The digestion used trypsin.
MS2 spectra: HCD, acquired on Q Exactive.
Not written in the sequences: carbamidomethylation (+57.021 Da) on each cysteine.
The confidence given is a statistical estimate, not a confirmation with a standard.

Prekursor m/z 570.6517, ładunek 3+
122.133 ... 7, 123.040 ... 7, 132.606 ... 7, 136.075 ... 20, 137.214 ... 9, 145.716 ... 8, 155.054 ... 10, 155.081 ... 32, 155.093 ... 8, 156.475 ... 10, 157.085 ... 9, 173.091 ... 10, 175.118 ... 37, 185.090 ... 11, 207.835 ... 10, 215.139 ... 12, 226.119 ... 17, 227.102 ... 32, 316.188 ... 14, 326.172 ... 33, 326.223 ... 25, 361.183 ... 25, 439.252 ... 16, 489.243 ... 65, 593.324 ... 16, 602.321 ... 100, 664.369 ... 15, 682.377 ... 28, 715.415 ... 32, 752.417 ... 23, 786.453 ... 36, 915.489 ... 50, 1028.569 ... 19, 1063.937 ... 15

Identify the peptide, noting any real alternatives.
ATAPEVLIEAILQADR - 99%

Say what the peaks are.
155.081 is b2-H2O, 173.091 is b2, 175.118 is y1, 226.119 is b3-H2O, 227.102 is internal-PE, 326.172 is internal-PEV, 361.183 is y3, 439.252 is internal-PEVL, 489.243 is y4, 602.321 is y5, 664.369 is b7-H2O, 682.377 is b7, 715.415 is y6, 786.453 is y7, 915.489 is y8, 1028.569 is y9